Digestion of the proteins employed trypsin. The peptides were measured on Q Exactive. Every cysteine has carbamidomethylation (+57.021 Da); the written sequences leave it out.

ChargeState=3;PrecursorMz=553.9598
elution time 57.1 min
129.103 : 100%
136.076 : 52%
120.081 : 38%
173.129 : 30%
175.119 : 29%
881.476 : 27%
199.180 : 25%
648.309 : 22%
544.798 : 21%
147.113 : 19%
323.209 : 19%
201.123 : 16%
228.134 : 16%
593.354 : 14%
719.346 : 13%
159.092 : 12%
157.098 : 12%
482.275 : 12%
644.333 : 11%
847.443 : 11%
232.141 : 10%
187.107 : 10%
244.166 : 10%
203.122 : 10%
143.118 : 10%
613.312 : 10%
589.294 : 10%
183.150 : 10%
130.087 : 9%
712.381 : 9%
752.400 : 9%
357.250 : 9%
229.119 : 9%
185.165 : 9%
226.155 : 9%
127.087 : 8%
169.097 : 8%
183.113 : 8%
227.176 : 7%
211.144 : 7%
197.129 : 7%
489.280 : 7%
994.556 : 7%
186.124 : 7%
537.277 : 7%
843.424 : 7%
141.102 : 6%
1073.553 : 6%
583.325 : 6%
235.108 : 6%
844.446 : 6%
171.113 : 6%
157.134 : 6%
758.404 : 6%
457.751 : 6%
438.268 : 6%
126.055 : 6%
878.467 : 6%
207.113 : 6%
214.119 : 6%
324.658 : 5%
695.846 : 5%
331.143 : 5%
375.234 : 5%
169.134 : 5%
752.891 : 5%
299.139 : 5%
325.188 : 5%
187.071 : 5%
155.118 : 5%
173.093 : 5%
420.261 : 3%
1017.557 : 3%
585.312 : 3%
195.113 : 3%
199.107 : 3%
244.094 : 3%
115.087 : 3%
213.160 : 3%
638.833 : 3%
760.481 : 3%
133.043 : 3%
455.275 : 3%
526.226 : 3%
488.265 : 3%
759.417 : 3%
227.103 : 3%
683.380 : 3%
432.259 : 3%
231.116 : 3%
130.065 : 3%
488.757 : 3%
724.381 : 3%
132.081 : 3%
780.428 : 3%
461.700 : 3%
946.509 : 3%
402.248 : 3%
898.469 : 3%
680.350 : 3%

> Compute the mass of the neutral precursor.
It is 1658.858 Da, since (m/z − 1.00728) × 3 gives that value.

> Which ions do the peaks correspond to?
{"y1 +R": 175.119, "y6": 648.309, "y6++": 324.658, "y7 +A": 719.346, "y8 +K": 847.443, "y9 +V": 946.509, "y10 +A": 1017.557, "y11++ +C": 589.294, "y12++ +V": 638.833, "y13++ +N": 695.846, "y14++ +L": 752.400, "b2 +GV": 157.098, "b10-H2O": 994.556, "a2": 129.103, "VCA internal": 331.143, "immonium F": 120.081, "immonium C(cam)": 133.043}

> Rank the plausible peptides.
GVLNVCAVKAPGFGDR (very strong)

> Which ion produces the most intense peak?
The peak at m/z 129.103 is assigned to a2, which represents the first 2 residues (GV), charge 1+, minus CO.

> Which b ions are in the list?
b2.

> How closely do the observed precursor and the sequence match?
Calc. m/z 553.9594, error +0.8 ppm.